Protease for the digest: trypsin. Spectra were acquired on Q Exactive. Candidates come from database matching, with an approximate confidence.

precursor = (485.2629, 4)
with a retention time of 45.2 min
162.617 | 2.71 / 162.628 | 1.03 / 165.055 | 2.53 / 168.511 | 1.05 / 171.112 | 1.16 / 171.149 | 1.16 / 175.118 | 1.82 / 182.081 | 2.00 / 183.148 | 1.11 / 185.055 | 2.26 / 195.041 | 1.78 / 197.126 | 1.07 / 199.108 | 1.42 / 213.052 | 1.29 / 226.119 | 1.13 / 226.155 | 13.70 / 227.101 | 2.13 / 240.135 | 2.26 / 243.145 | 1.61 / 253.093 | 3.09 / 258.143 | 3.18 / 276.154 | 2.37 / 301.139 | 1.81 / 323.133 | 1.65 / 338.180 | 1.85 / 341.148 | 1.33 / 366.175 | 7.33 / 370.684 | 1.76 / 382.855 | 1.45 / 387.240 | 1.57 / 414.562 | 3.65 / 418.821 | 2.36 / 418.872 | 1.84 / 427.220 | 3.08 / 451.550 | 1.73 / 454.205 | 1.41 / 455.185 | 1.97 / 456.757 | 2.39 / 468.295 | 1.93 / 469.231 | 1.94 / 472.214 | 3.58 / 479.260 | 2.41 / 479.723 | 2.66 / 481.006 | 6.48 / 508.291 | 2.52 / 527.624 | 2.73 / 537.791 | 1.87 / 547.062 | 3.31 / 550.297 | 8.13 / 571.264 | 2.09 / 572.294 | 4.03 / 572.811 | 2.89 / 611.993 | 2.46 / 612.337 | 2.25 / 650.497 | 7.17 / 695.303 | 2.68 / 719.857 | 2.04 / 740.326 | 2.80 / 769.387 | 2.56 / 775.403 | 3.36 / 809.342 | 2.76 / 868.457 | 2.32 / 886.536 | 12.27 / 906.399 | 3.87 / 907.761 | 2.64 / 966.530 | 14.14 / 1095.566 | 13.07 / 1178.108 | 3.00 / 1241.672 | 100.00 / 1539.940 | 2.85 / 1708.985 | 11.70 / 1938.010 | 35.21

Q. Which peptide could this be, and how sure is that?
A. {"DNKNPKPEELRDIIEK": "confident"}

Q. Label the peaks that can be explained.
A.
y2	276.154
y7	886.536
y8^2+	508.291
y9^2+	572.811
y10	1241.672
y10^3+	414.562
y13^3+	527.624
b4	472.214
b13^2+	775.403
y2-18	258.143
y10-18^2+	612.337
b2-17	213.052
b3-17	341.148
b4-18	454.205
b4-17	455.185
precursor-17^4+	481.006
int(PE-28)	199.108
int(PK)	226.155
int(PE)	227.101
int(NK)	243.145
int(KNPK)	468.295
int(PEEL)	469.231

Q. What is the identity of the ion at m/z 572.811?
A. The peak at m/z 572.811 belongs to y9^2+, i.e. the last 9 residues (EELRDIIEK), charge 2+.

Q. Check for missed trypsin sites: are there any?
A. The count is 2, after K3 and R11.

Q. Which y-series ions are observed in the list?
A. y2, y7, y8, y9, y10 and y13.

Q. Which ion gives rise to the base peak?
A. At m/z 1241.672: y10, corresponding to the last 10 residues (PEELRDIIEK), charge 1+.